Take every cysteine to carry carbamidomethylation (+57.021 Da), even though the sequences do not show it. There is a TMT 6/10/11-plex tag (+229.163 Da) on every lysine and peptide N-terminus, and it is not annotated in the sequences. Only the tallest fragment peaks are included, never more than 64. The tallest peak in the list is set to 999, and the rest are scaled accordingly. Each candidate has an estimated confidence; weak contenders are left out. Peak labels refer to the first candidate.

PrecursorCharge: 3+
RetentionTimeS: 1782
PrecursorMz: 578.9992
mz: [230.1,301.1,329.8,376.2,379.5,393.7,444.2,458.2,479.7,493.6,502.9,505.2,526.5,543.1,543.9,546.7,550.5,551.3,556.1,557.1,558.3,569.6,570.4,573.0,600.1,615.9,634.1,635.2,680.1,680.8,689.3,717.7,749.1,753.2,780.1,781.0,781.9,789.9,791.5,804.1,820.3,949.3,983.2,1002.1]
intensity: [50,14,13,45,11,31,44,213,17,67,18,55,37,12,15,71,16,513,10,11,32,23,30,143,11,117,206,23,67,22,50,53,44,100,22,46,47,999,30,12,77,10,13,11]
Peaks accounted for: y1 (376.2); b3²⁺ (393.7); b4²⁺ (458.2); b5²⁺ (493.6); y2 (505.2); b6²⁺ (551.3); parent-H2O³⁺ (573.0); b7²⁺ (615.9); y3 (634.1); y3 13C (635.2); y8²⁺ (717.7); y4 (749.1); y5 (820.3)
Proposed peptides:
* AKQEADEEK 0.99
Chemical formula: C66[13C]12H130N15[15N]3O25
Calculated mass: 1733.9768 Da
Explained intensity: 46%
Source protein: Ephrin type-A receptor 4 (Epha4, Q03137)
Position in protein: 579-587
Observed mass: 1733.976 Da
Stretches of unproven order: K2-Q3

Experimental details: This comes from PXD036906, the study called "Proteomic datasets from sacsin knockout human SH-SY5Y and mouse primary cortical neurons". The sample is from Mus musculus. Digestion of the proteins employed trypsin. Fragmentation: CID. Fragments were measured at unit resolution, so match them within 0.5 m/z.